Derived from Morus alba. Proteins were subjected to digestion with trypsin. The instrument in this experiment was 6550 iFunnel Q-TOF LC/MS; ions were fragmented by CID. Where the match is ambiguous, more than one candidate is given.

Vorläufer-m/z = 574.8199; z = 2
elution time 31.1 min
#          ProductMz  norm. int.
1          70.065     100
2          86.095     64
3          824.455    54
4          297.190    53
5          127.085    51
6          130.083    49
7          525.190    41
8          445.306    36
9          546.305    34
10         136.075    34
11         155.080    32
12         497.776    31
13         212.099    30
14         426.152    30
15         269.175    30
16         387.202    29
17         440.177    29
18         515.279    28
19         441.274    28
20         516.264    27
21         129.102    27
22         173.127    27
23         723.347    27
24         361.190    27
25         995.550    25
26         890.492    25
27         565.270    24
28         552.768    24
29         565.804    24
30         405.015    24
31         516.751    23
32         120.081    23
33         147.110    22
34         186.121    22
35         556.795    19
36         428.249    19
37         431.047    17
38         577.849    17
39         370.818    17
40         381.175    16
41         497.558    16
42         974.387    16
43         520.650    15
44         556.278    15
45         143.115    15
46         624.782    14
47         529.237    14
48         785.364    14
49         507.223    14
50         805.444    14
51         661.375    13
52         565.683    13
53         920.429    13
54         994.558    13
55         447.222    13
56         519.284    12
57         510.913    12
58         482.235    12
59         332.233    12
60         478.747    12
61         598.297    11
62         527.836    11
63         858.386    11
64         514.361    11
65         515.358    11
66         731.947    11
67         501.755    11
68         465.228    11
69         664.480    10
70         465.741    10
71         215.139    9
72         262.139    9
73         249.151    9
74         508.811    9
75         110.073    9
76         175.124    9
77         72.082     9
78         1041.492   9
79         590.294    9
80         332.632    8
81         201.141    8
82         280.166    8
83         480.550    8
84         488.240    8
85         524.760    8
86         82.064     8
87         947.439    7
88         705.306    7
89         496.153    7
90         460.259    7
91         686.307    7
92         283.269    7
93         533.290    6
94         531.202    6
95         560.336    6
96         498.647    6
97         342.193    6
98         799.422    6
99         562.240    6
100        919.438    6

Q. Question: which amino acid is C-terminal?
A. Residue: lysine (K).

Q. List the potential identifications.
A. GPGLYTDIGKK - 99%

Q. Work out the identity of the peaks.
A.
70.07	imm. P
86.10	imm. L/I
127.09	a2
129.10	y1-H2O
136.08	imm. Y
147.11	y1
155.08	b2
212.10	b3
332.23	y3
445.31	y4
460.26	y8-H2O++
488.24	b5
497.78	y9++
501.76	b10++
546.31	y10++
560.34	y5
565.80	p-H2O++
661.38	y6
686.31	b7-H2O
824.46	y7
994.56	y9

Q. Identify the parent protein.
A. Mitochondrial outer membrane protein porin of 34 kDa (L484_001516, W9QZM5, Morus notabilis), residues 4 to 14.

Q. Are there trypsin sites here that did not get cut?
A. Missed sites: 1, after K10.